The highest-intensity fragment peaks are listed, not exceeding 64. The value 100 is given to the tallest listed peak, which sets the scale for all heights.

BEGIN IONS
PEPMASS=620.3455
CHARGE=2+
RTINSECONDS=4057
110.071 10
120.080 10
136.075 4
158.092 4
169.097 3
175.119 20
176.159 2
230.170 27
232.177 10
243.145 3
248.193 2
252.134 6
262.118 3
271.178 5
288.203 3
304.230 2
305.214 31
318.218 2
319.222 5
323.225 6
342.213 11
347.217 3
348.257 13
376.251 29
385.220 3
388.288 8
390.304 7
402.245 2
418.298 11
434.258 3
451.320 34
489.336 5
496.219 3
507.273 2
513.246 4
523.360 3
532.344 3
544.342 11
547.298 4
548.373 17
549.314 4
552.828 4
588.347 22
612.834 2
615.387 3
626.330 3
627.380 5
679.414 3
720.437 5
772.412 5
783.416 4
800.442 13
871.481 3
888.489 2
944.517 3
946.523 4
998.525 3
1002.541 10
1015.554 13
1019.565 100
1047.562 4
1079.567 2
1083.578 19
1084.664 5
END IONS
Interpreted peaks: immonium F 120.080; y1-NH3 158.092; y1 175.119; y2-NH3 271.178; y2 288.203; tag ion 305.214; a1 348.257; b1 376.251; y3-NH3 385.220; y3 402.245; b3 544.342; y4 549.314; precursor-CH4SO^2+ 588.347; b4-CH4SO 627.380; y7-CH4SO 800.442; b6-CH4SO 888.489; b7-H2O 1047.562
Proposed peptides: {"[+304.2071]-APAM[+15.9949]FNIR": "high"}
Modified residues: a TMTpro tag on the N-terminus and oxidation on M4
Calculated mass: 1238.6766 Da
Mass error: -0.1 ppm
Backbone bonds with an ion: 6 of 7
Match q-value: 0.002
Neutral mass: 1238.676 Da
Order not fixed by the main ion series: P2-A3

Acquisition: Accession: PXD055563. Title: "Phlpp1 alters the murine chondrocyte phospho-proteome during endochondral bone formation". This one is from Mus musculus. Recorded for this sample: material: chondrocytes; extract: total protein (unenriched); fraction: 06. Digestion enzyme: trypsin. Analysis was carried out on Orbitrap Fusion Lumos.